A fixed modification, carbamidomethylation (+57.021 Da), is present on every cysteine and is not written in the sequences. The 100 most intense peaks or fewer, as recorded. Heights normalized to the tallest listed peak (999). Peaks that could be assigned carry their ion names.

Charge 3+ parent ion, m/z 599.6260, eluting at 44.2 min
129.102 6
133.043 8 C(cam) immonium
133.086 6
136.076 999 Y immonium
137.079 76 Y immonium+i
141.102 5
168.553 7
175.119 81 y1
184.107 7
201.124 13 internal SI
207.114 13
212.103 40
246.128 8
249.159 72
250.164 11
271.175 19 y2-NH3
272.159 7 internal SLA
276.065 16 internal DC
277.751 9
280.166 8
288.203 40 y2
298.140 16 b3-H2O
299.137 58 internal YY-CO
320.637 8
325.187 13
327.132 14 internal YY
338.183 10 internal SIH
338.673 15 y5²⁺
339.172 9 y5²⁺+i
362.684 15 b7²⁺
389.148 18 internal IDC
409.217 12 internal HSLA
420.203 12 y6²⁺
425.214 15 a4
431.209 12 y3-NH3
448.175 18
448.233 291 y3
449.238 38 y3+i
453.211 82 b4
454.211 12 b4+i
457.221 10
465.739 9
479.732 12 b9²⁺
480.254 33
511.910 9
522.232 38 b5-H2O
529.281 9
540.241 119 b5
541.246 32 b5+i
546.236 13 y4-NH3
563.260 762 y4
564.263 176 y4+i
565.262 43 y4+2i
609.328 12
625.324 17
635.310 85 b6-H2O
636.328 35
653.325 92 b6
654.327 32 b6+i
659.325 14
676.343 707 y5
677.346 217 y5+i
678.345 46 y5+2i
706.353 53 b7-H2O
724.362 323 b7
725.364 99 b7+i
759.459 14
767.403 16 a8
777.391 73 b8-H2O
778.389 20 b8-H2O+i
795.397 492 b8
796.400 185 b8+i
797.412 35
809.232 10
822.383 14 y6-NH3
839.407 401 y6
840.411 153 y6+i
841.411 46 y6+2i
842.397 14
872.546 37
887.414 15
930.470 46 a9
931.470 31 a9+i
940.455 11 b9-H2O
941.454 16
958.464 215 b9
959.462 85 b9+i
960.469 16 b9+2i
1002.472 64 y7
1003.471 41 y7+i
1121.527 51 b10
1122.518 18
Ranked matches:
- DSIHSLAAYYIDCIR - 99%
PTMs: only the fixed ones
Chemical formula: C79H121N21O25S
Calculated monoisotopic mass: 1795.8563 Da
Precursor mass error: -0.1 ppm
Backbone bonds with an ion: 11 of 14
Precursor neutral mass: 1795.856 Da

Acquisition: Sample origin: Homo sapiens. Recorded for this sample: run type: fraction series; strain: Hep3B; material: cells; health: hepatocellular carcinoma; method: Q Exactive, data-dependent LC-MS/MS; fraction: fraction 14. The method of fragmentation was HCD.